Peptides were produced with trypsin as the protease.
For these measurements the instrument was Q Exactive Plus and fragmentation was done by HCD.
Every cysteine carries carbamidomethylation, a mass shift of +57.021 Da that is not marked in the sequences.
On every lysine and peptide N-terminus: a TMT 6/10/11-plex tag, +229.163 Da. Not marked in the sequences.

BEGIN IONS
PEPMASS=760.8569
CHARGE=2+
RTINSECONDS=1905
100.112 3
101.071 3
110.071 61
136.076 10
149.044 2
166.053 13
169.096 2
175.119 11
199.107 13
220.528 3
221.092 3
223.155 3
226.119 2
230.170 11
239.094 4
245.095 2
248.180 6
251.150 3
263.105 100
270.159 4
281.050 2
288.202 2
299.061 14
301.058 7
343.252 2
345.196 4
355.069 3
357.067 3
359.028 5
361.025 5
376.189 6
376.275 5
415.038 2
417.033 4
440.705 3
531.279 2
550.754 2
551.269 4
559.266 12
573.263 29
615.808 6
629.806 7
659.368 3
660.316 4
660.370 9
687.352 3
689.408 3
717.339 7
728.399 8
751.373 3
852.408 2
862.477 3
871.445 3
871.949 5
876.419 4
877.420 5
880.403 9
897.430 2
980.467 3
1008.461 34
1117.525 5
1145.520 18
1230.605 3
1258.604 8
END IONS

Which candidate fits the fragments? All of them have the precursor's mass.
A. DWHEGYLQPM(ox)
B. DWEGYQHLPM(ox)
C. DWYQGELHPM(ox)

DWEGYQHLPM(ox), labeled B. How many b and y ions does each candidate match? 6 for A, 13 for B and 7 for C.

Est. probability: 98%
Ions assigned: 263.105 [y2] | 110.071 [imm(H)] | 1008.461 [b6] | 573.263 [b7^2] | 1145.520 [b7] | 199.107 [y2-CH4SO] | 166.053 [y1] | 230.170 [tag ion] | 136.076 [imm(Y)] | 880.403 [b5] | 1258.604 [b8] | 629.806 [b8^2] | 717.339 [b4] | 376.189 [y3] | 1117.525 [a7] | 660.316 [b3] | 345.196 [b1] | 980.467 [a6] | 251.150 [internal-HL] | 101.071 [imm(Q)] | 223.155 [internal-HL-CO] | 1230.605 [a8] | 221.092 [internal-GY] | 245.095 [y2-H2O] | 852.408 [a5] | 531.279 [b2]